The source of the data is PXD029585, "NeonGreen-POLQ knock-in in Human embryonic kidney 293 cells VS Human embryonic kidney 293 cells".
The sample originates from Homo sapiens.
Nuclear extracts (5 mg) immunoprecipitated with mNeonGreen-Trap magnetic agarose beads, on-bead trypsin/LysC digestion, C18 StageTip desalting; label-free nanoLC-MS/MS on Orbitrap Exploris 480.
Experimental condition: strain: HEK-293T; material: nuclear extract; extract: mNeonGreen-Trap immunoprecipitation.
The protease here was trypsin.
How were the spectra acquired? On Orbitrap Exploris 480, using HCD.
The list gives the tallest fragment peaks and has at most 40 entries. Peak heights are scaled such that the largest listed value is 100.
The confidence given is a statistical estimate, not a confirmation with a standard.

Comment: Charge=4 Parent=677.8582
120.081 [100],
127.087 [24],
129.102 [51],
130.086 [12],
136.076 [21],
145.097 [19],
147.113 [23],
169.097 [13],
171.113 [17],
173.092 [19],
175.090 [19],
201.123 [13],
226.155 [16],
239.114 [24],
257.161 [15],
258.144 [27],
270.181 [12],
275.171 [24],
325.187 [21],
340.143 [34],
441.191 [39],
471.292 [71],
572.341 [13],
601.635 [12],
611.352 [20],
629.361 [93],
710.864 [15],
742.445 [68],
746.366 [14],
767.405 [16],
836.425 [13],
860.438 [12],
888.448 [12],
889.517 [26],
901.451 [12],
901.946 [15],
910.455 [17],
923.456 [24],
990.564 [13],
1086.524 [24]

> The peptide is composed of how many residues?
Residue count: 25.

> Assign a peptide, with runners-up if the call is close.
- AMHTPKPAVGEEKDINTFLGTPVQK, 0.99

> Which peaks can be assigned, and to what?
imm. F (120.081), y1-H2O (129.102), y1-NH3 (130.086), y1 (147.113), int(PA) (169.097), int(AV) (171.113), a2 (175.090), int(PK) (226.155), int(HT) (239.114), y2-H2O (257.161), y2-NH3 (258.144), y2 (275.171), int(PVQ) (325.187), b3 (340.143), b4 (441.191), y4 (471.292), y5 (572.341), y6-H2O (611.352), y6 (629.361), y7 (742.445), b14++ (746.366), y8 (889.517), b17-H2O++ (901.451), b17-NH3++ (901.946), b17++ (910.455), y9 (990.564)

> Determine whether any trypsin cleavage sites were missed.
Missed cleavage count: 1; located after K13.